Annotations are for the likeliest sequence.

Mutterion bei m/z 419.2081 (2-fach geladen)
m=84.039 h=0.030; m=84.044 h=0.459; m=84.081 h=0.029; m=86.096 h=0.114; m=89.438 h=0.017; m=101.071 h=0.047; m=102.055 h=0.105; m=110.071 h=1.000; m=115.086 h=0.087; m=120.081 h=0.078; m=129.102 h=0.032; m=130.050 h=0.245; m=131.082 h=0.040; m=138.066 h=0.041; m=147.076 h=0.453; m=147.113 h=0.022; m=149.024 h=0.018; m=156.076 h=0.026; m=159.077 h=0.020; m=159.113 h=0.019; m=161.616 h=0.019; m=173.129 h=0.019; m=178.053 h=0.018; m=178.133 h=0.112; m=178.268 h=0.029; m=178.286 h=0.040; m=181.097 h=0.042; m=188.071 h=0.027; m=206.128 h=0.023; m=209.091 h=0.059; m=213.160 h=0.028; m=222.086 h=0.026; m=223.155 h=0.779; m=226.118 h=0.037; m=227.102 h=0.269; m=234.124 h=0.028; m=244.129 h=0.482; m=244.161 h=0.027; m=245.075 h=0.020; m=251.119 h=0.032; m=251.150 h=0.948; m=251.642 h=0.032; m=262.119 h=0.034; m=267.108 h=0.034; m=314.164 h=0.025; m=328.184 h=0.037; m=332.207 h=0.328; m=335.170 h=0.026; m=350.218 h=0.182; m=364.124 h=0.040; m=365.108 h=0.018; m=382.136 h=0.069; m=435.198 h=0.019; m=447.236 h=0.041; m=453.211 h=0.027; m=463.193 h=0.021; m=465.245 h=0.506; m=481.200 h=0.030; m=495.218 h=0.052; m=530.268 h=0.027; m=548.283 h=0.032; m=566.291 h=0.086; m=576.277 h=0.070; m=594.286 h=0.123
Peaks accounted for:
m/z 147.076: y1 +Q
m/z 244.129: y2 +P
m/z 251.150: b2 +HL
m/z 350.218: b3 +V
m/z 465.245: b4 +D
m/z 594.286: b5 +E
m/z 130.050: y1-17
m/z 226.118: y2-18
m/z 227.102: y2-17
m/z 332.207: b3-18
m/z 447.236: b4-18
m/z 576.277: b5-18
m/z 223.155: a2
m/z 566.291: a5
m/z 213.160: int LV
m/z 245.075: int DE
m/z 328.184: int LVD
m/z 84.044: imm. E-18
m/z 86.096: imm. L/I
m/z 101.071: imm. Q
m/z 102.055: imm. E
m/z 110.071: imm. H
Peptide call: HLVDEPQ [highly likely]
Mods: none; Molecular formula: C36H56N10O13; Monoisotopic mass: 836.4028 Da; Precursor mass error: -1.4 ppm; Intensity explained: 81%; Bond coverage: 5 of 6; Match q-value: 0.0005; From protein: Albumin (ALB, P02769); Species: Bos taurus; Precursor neutral mass: 836.402 Da; Termini: one end was not made by the enzyme; Order not shown by the fragments: H1-L2

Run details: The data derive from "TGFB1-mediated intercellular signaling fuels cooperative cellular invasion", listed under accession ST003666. Sampled organism(s): Homo sapiens. Sample conditions: material: conditioned medium; strain: leader subpopulation. For digestion, trypsin was used. The instrument was Thermo Orbitrap Fusion Lumos Tribrid, and the fragmentation method was HCD.